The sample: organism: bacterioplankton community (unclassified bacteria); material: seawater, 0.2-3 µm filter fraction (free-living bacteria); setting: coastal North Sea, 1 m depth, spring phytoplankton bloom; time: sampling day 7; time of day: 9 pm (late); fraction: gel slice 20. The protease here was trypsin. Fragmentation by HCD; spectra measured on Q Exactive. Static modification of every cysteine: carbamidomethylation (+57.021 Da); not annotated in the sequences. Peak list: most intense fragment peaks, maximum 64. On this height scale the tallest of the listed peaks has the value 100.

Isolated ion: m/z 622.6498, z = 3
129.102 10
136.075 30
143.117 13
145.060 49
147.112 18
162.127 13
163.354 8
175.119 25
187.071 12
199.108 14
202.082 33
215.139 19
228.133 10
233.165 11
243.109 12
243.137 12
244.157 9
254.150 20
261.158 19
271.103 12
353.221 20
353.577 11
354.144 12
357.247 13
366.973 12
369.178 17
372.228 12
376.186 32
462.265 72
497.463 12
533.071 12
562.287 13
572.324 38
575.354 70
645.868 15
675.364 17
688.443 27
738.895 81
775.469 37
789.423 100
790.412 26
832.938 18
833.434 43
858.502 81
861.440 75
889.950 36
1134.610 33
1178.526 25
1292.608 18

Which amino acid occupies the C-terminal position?
The residue is arginine (R).

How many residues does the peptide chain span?
A total of 18 residues.

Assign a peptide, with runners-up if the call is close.
SGGSTGERPFSDIITSVR
How sure: 98%

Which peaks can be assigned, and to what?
{"789.423": "y14^2", "738.895": "y13^2", "861.440": "y16^2", "462.265": "y4", "575.354": "y5", "145.060": "b2", "889.950": "y17^2", "1134.610": "y10", "202.082": "b3", "688.443": "y6", "175.119": "y1", "1178.526": "b12", "215.139": "int IT", "832.938": "y15^2", "645.868": "y11^2", "271.103": "b4-H2O", "187.071": "int GE"}

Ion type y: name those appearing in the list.
y1, y4, y5, y6, y10, y11, y13, y14, y15, y16 and y17.

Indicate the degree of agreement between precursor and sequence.
The error is -0.2 ppm, given a calculated m/z of 622.6499.